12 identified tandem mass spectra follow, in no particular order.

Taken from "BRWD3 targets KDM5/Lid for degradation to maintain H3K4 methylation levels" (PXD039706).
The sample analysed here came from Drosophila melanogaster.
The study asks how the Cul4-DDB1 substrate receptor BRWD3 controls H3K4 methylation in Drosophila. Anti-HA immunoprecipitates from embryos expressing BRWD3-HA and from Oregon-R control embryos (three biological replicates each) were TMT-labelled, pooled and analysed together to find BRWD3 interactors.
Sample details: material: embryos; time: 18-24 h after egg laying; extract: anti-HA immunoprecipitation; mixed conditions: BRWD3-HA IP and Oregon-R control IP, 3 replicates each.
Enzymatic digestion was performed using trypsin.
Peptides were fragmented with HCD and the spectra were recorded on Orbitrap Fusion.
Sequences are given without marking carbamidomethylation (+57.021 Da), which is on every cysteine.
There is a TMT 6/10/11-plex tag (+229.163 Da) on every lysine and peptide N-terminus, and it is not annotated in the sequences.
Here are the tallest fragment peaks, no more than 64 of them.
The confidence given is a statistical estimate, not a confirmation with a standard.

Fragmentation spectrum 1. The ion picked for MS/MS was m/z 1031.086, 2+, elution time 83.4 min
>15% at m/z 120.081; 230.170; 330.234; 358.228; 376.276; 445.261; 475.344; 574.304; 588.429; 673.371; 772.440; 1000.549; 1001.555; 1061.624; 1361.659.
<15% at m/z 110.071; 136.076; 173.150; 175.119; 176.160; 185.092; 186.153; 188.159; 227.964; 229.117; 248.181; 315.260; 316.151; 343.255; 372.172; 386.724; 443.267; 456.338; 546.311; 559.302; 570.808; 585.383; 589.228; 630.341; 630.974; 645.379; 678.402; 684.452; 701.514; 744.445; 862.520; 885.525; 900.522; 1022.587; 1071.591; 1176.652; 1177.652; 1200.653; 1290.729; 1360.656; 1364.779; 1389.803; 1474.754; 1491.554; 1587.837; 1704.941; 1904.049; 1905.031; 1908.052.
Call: QSEVVIDACELLVK
Posterior probability: 99%
Species: Drosophila melanogaster
Identified fragments:
229.117 → internal EV
230.170 → tag ion
316.151 → internal SEV
330.234 → a1
358.228 → b1
376.276 → y1
445.261 → b2
475.344 → y2
546.311 → a3
574.304 → b3
588.429 → y3
645.379 → a4
673.371 → b4
701.514 → y4
744.445 → y11 2+
772.440 → b5
885.525 → b6
1000.549 → b7
1001.555 → b7 iso1
1061.624 → y7
1071.591 → b8
1176.652 → y8
1177.652 → y8 iso1
1360.656 → b10

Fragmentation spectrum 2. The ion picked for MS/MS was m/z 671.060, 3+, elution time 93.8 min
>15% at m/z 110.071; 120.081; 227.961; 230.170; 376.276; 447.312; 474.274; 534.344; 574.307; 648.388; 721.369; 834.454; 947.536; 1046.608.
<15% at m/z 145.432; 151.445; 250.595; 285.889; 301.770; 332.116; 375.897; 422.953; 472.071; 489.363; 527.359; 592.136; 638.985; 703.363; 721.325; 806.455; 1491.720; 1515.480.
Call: TGEGFLLVFAVNSAK
Posterior probability: 99%
Species: Drosophila melanogaster
Identified fragments:
120.081 → immonium F
230.170 → tag ion
376.276 → y1
447.312 → y2
474.274 → y7-H2O 2+
534.344 → y3
574.307 → b4
648.388 → y4
703.363 → b5-H2O
721.369 → b5
806.455 → a6
834.454 → b6
947.536 → b7
1046.608 → b8

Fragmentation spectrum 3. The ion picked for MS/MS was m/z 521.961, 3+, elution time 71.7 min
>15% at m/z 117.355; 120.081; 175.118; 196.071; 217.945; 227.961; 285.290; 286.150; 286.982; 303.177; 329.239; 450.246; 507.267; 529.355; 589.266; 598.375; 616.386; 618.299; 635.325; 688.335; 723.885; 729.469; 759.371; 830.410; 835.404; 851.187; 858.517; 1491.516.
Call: VLSSLEAQGFQR
Posterior probability: 99%
Species: Drosophila melanogaster
Identified fragments:
120.081 → immonium F
175.118 → y1
286.150 → y2-NH3
303.177 → y2
329.239 → b1
450.246 → y3
507.267 → y4
529.355 → b3
598.375 → b4-H2O
616.386 → b4
618.299 → y5-NH3
635.325 → y5
729.469 → b5
835.404 → y7
858.517 → b6

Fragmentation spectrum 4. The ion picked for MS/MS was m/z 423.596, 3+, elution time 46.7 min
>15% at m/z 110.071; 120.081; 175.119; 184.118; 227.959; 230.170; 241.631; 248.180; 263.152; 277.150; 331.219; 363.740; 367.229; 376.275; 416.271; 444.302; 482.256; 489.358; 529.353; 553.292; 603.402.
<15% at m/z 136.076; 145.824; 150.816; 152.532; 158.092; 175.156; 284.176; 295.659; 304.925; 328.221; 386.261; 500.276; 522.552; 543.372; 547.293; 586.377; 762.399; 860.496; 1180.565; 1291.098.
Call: HDAINIK
Posterior probability: 99%
Species: Drosophila melanogaster
Identified fragments:
110.071 → immonium H
184.118 → b1 2+
230.170 → tag ion
241.631 → b2 2+
277.150 → b3 2+
367.229 → b1
376.275 → y1
482.256 → b2
489.358 → y2
553.292 → b3
586.377 → y3-NH3
603.402 → y3

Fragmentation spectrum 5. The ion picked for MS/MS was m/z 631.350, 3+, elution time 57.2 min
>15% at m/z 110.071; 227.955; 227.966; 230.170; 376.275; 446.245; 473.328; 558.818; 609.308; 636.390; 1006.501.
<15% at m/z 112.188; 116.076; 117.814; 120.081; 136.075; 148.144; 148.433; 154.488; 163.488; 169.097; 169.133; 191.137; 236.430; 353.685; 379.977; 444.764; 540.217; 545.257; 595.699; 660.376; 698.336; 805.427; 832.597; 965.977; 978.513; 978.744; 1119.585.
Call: SEYPVSNIHYPK
Posterior probability: 99%
Identified fragments:
110.071 → immonium H
136.075 → immonium Y
230.170 → tag ion
376.275 → y1
446.245 → b2
473.328 → y2
609.308 → b3
636.390 → y3
805.427 → b5
978.513 → a7
1006.501 → b7
1119.585 → b8

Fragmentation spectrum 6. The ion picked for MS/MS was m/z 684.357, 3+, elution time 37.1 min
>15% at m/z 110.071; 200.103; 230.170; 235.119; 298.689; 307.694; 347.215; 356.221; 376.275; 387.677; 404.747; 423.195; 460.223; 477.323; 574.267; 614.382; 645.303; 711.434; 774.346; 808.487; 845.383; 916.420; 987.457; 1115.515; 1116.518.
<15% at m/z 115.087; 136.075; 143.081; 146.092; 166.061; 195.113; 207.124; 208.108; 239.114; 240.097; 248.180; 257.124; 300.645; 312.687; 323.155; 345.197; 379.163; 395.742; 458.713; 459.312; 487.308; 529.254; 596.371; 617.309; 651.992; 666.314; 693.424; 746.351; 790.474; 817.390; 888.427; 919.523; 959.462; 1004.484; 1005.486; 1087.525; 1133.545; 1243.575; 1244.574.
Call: DDNAEAAAQQPPHTK
Posterior probability: 99%
Species: Drosophila melanogaster
Identified fragments:
110.071 → immonium H
115.087 → internal AA-CO
143.081 → internal AA
195.113 → internal PP
200.103 → internal AQ
207.124 → internal PH-CO
230.170 → tag ion
235.119 → internal PH
239.114 → internal HT
257.124 → internal QQ
298.689 → y3-H2O 2+
307.694 → y3 2+
345.197 → b1
347.215 → y4-H2O 2+
356.221 → y4 2+
376.275 → y1
395.742 → y5-H2O 2+
404.747 → y5 2+
459.312 → y2-H2O
460.223 → b2
477.323 → y2
574.267 → b3
596.371 → y3-H2O
614.382 → y3
617.309 → a4
645.303 → b4
693.424 → y4-H2O
711.434 → y4
746.351 → a5
774.346 → b5
790.474 → y5-H2O
808.487 → y5
817.390 → a6
845.383 → b6
888.427 → a7
916.420 → b7
919.523 → y6-NH3
959.462 → a8
987.457 → b8
1087.525 → a9
1115.515 → b9
1116.518 → b9 iso1
1243.575 → b10
1244.574 → b10 iso1

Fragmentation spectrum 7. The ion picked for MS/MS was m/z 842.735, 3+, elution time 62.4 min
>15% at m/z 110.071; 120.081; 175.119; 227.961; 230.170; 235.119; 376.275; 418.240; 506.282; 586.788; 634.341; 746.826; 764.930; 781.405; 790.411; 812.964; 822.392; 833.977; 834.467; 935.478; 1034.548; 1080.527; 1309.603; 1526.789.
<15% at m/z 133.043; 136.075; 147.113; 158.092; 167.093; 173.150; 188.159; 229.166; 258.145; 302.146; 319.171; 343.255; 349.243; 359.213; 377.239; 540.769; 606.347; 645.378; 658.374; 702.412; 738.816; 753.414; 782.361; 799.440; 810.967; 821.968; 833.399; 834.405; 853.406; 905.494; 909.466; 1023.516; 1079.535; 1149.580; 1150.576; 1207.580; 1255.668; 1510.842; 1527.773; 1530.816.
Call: FEQFQNGHCDVLSTTDVGSR
Posterior probability: 99%
Species: Drosophila melanogaster
Identified fragments:
110.071 → immonium H
120.081 → immonium F
133.043 → immonium C(cam)
158.092 → y1-NH3
175.119 → y1
230.170 → tag ion
302.146 → y3-NH3
319.171 → y3
349.243 → a1
377.239 → b1
418.240 → y4
506.282 → b2
606.347 → a3
634.341 → b3
746.826 → b10 2+
753.414 → a4
781.405 → b4
822.392 → y8
909.466 → b5
935.478 → y9
1023.516 → b6
1034.548 → y10
1080.527 → b7
1149.580 → y11
1150.576 → y11 iso1
1309.603 → y12

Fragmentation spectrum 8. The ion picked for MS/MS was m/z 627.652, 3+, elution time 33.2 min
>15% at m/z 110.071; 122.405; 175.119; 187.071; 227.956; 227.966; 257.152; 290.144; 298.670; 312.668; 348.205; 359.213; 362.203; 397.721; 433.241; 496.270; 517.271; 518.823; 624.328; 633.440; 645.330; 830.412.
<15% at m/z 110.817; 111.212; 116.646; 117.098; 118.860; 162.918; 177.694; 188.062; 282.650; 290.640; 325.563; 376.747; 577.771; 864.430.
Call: EHQVAAGEANGASPASR
Posterior probability: 99%
Identified fragments:
110.071 → immonium H
175.119 → y1
187.071 → internal GE
312.668 → b3 2+
359.213 → b1
362.203 → b4 2+
397.721 → b5 2+
433.241 → b6 2+
496.270 → b2
517.271 → y5
624.328 → b3
645.330 → y7
830.412 → y9

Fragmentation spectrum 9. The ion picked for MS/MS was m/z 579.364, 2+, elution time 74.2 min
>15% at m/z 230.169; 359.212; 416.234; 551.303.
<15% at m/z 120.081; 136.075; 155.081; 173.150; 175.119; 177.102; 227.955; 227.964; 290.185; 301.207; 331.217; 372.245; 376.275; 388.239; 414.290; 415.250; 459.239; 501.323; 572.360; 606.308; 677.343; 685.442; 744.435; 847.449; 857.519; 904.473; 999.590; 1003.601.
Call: ALSALLNAR
Posterior probability: 90%
Species: Drosophila melanogaster
Identified fragments:
175.119 → y1
230.169 → tag ion
301.207 → b1
414.290 → b2
501.323 → b3
572.360 → b4
685.442 → b5
744.435 → y7
857.519 → y8

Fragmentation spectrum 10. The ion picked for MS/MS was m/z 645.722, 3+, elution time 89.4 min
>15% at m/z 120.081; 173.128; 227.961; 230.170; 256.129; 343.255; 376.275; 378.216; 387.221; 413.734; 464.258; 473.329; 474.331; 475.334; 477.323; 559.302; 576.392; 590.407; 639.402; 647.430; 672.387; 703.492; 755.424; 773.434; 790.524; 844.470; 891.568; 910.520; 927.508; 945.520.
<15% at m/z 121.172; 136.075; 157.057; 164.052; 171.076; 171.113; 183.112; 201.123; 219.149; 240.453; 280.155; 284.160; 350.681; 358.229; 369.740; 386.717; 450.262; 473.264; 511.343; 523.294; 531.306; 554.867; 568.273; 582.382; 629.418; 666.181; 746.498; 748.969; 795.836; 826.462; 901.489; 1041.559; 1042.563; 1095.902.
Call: QNSITATVTSILTK
Posterior probability: 99%
Species: Drosophila melanogaster
Identified fragments:
173.128 → internal SI-CO
183.112 → internal SI-H2O
201.123 → internal SI
230.170 → tag ion
358.229 → b1
376.275 → y1
387.221 → internal ITAT
477.323 → y2
531.306 → a3
559.302 → b3
590.407 → y3
672.387 → b4
703.492 → y4
755.424 → b5-H2O
773.434 → b5
790.524 → y5
826.462 → b6-H2O
844.470 → b6
891.568 → y6
927.508 → b7-H2O
945.520 → b7

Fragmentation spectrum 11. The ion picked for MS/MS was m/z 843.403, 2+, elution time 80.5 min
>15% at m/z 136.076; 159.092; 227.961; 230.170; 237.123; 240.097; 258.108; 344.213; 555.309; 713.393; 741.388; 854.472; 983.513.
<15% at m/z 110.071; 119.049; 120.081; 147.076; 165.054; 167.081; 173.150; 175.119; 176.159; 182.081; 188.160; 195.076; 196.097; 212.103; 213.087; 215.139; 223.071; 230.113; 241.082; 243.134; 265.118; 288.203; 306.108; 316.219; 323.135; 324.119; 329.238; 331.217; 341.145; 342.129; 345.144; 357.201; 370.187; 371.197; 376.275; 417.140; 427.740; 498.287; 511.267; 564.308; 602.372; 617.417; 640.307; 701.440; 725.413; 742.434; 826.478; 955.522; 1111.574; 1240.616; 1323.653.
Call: NPGGWLEQETYY
Posterior probability: 99%
Identified fragments:
136.076 → immonium Y
159.092 → immonium W
182.081 → y1
212.103 → internal PGG
215.139 → internal LE-CO
230.113 → internal EQ-CO
230.170 → tag ion
237.123 → internal TY-CO
240.097 → internal EQ-H2O
243.134 → internal LE
258.108 → internal EQ
265.118 → internal TY
316.219 → a1
344.213 → b1
345.144 → y2
498.287 → b3
511.267 → internal PGGWL
555.309 → b4
640.307 → internal PGGWLE
713.393 → a5
741.388 → b5
826.478 → a6
854.472 → b6
955.522 → a7
983.513 → b7
1111.574 → b8
1240.616 → b9
1323.653 → b10-H2O

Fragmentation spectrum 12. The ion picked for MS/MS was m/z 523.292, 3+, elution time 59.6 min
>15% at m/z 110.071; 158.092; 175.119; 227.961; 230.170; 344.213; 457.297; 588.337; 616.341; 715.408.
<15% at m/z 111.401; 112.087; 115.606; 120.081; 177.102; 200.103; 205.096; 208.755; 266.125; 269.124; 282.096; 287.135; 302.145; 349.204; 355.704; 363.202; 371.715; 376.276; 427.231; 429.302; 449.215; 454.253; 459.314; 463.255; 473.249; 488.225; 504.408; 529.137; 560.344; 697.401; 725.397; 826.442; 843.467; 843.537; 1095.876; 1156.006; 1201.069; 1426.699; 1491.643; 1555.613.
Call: NLMHQVAQLER
Posterior probability: 99%
Species: Drosophila melanogaster
Identified fragments:
110.071 → immonium H
112.087 → immonium R-NH3
158.092 → y1-NH3
175.119 → y1
200.103 → internal AQ
230.170 → tag ion
266.125 → internal HQ
287.135 → y2-NH3
344.213 → b1
349.204 → y6-H2O 2+
363.202 → b4 2+
427.231 → b5 2+
429.302 → a2
457.297 → b2
560.344 → a3
588.337 → b3
616.341 → y5
697.401 → y6-H2O
715.408 → y6
725.397 → b4
826.442 → y7-NH3
843.467 → y7